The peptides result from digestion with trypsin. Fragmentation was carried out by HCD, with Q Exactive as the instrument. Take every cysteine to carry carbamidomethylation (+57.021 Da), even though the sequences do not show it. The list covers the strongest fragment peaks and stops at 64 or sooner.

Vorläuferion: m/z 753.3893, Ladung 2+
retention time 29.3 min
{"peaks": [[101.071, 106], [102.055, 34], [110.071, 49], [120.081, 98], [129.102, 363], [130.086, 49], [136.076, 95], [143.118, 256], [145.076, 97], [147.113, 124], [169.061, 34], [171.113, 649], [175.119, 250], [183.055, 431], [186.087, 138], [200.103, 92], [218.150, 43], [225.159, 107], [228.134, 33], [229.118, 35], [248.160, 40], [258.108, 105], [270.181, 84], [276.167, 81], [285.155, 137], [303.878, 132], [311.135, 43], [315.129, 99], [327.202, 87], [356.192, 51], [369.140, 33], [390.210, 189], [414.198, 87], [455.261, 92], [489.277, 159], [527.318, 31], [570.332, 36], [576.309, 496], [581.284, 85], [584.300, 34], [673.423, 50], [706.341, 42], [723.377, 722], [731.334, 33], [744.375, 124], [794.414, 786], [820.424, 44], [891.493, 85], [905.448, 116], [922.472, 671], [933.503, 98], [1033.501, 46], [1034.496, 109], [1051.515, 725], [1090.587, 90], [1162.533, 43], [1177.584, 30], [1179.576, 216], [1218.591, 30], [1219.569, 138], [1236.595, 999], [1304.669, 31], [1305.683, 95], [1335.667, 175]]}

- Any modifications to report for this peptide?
  No, there is none to report.

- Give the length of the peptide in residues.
  It contains 14 residues.

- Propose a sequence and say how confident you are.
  {"VAVGQEQAFSVNTR": "high"}

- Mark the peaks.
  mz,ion
101.07,Q immonium
102.06,E immonium
120.08,F immonium
143.12,a2
171.11,b2
175.12,y1
186.09,int. GQ
200.10,int. QA
228.13,int. AVG
258.11,int. QE
270.18,b3
276.17,y2
285.16,int. VGQ
315.13,int. GQE
327.20,b4
356.19,int. AVGQ
390.21,y3
414.20,int. VGQE
455.26,b5
489.28,y4
576.31,y5
581.28,y10-H2O^2
584.30,b6
723.38,y6
744.38,p-H2O^2
794.41,y7
905.45,y8-NH3
922.47,y8
1033.50,y9-H2O
1034.50,y9-NH3
1051.52,y9
1179.58,y10
1218.59,y11-H2O
1219.57,y11-NH3
1236.60,y11
1335.67,y12

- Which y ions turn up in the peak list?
  y1, y2, y3, y4, y5, y6, y7, y8, y9, y10, y11 and y12.

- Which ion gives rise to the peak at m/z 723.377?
  You are looking at y6 at m/z 723.377, which corresponds to the last 6 residues (FSVNTR), charge 1+.

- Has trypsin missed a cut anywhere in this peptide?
  Zero.

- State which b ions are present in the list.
  b2, b3, b4, b5 and b6.